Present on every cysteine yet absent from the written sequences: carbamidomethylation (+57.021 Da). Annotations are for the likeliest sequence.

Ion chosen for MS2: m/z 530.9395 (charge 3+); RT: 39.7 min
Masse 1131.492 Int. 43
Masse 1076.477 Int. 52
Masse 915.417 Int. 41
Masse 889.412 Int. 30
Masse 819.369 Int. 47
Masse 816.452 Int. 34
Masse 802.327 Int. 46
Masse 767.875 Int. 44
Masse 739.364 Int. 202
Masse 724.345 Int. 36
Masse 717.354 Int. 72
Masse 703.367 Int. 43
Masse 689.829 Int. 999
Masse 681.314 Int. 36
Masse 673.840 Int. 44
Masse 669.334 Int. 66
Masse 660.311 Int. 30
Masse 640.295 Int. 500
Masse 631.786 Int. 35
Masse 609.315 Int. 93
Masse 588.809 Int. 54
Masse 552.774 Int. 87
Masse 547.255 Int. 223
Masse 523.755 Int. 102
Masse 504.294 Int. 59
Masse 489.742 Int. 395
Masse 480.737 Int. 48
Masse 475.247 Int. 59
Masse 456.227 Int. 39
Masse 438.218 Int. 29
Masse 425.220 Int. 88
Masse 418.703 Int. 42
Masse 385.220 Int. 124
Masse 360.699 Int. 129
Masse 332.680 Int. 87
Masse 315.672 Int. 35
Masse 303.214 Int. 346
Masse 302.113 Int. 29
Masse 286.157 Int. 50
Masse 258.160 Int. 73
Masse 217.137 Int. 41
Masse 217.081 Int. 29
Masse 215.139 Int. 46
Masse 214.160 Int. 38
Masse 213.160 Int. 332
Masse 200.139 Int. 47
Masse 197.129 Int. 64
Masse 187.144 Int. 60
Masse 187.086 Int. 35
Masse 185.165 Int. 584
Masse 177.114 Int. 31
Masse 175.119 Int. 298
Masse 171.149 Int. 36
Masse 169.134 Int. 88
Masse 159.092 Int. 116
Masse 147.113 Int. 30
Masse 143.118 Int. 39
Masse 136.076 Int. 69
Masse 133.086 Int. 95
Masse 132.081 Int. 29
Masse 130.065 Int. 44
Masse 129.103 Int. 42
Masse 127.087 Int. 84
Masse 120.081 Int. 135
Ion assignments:
175.12 y1
360.70 y6^2
425.22 y7^2
489.74 y8^2
547.26 y9^2
640.30 y10^2
689.83 y11^2
739.36 y12^2
213.16 b2
703.37 y6-NH3
480.74 y8-H2O^2
1076.48 y9-NH3
631.79 y10-NH3^2
681.31 y11-NH3^2
185.17 a2
258.16 internal VW-CO
286.16 internal VW
302.11 internal WD
120.08 Imm-F
159.09 Imm-W
Best candidate: IVVWDEEGFQGRR, 0.99
Molecular formula: C71H107N21O21
Error: +1.0 ppm
Intensity explained: 62%
Bond coverage: 8 of 12
Source protein: Beta-crystallin A4 (CRYBA4, P11842)
Protein positions: 28-40
Observed mass: 1589.797 Da

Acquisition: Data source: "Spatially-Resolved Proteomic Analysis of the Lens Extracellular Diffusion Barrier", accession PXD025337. Sample: Bos taurus. Conditions of this sample: material: lens cortex (laser capture microdissected). The proteins had been digested by trypsin. Instrument: Q Exactive Plus, HCD.